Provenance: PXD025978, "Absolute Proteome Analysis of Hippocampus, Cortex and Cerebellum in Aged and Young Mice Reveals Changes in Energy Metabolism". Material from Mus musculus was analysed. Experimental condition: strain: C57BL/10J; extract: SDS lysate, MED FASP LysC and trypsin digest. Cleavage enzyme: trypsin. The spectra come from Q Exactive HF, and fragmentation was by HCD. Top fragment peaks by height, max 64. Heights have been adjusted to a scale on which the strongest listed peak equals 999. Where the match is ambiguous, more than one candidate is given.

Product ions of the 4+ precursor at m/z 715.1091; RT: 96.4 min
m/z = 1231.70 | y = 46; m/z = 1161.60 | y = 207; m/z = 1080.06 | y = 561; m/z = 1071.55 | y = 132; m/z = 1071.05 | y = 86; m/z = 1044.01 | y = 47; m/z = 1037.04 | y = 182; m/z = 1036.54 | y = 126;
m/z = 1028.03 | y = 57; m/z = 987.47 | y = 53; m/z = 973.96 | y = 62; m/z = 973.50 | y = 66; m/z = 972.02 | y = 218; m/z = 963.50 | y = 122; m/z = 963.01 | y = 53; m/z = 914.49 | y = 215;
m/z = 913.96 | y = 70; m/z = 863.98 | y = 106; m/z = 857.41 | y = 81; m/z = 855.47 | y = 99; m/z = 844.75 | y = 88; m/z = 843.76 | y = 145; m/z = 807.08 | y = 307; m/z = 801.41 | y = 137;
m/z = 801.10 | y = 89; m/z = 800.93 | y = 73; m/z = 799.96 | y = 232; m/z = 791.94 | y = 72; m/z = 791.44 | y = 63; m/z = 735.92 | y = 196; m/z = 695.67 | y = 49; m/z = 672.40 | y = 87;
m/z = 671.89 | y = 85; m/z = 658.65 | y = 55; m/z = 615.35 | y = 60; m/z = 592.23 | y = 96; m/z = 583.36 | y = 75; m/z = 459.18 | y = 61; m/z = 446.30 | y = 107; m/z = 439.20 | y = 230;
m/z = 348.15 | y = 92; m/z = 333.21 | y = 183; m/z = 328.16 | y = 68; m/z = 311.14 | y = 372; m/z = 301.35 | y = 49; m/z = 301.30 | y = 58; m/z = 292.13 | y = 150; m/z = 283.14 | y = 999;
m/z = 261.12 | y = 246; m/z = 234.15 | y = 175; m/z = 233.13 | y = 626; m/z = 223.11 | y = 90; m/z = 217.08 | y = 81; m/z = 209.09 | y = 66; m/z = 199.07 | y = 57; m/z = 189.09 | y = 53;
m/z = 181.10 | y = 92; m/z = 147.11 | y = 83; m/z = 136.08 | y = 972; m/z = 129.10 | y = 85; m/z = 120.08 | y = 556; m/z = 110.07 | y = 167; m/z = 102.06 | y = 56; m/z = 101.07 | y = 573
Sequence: FYQPYSEDTQQQIIRETFHLVSK (99%)
Intensity explained: 83%
Protein match: AP-3 complex subunit sigma-1 (Ap3s1, Q9DCR2)
Fragment ions:
a2	283.14
immonium Y	136.08
PY-CO internal	233.13
immonium Q	101.07
y18(2+)	1080.06
immonium F	120.08
b2	311.14
y20(3+)	807.08
PY internal	261.12
y13(2+)	799.96
b3	439.20
y16(2+)	972.02
y19(2+)	1161.60
y12(2+)	735.92
y3	333.21
y17(2+) M+1	1037.04
y2	234.15
immonium H	110.07
YQ internal	292.13
y18-NH3(2+)	1071.55
y17(2+)	1036.54
y16-NH3(2+)	963.50
y4	446.30
y14(2+)	863.98
y14-NH3(2+)	855.47
PYSED internal	592.23
PYS internal	348.15
y18-H2O(2+)	1071.05
y1-H2O	129.10
y11(2+)	671.89
y1	147.11
SE internal	217.08
y5	583.36
y13-NH3(2+) M+1	791.94
y13-NH3(2+)	791.44
y10(2+)	615.35
y17-NH3(2+)	1028.03
SE-H2O internal	199.07
immonium E	102.06
SE-CO internal	189.09
y16-H2O(2+)	963.01